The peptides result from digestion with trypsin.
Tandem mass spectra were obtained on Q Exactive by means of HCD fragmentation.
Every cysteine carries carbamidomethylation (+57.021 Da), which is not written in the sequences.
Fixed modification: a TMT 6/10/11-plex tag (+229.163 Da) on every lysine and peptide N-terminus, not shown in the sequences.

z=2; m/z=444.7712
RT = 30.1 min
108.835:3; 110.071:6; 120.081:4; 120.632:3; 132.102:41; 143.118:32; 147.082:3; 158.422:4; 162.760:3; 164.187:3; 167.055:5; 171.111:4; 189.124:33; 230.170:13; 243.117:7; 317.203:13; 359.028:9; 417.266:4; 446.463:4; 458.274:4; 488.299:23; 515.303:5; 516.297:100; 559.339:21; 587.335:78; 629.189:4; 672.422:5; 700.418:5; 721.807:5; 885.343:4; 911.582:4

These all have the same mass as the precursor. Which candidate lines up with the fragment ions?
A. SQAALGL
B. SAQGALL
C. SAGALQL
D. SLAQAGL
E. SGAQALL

It is A, SQAALGL.

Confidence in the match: highly likely
Annotated peaks: 132.102: y(1); 171.111: y(2)-H2O; 189.124: y(2); 230.170: whole tag; 317.203: b(1); 417.266: a(2); 488.299: a(3); 516.297: b(3); 559.339: a(4); 587.335: b(4); 672.422: a(5); 700.418: b(5)